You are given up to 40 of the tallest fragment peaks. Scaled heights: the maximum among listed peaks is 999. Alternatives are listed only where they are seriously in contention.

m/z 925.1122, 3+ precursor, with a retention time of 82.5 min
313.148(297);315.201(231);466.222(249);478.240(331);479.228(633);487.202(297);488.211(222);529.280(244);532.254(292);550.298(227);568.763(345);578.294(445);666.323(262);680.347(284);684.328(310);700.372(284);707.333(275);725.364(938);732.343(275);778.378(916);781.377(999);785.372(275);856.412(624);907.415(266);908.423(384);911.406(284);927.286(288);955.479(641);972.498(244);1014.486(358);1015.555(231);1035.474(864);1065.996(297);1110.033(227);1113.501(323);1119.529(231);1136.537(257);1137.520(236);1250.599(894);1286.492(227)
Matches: {"FLYMAVMVQEPTGGITQEAEM(+15.99)ANVK": "highly likely, 90%"}
Mods: oxidation on M21; Calculated mass: 2772.3173 Da; Precursor mass error: -0.9 ppm; Share of listed intensity explained: 52%; Bonds covered: 11 of 24; Neutral mass: 2772.315 Da
Assigned peaks:
313.148: PTGG internal
479.228: LYMA internal
568.763: y10++
578.294: y5+
707.333: y6+
725.364: b6+
778.378: y7+
781.377: y15++
856.412: b7+
907.415: y8+
955.479: b8+
1035.474: y9+
1065.996: y20-NH3++
1110.033: y21++
1136.537: y10+

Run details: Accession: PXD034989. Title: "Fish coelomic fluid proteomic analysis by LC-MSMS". Protease for the digest: trypsin. Acquisition instrument: timsTOF Pro.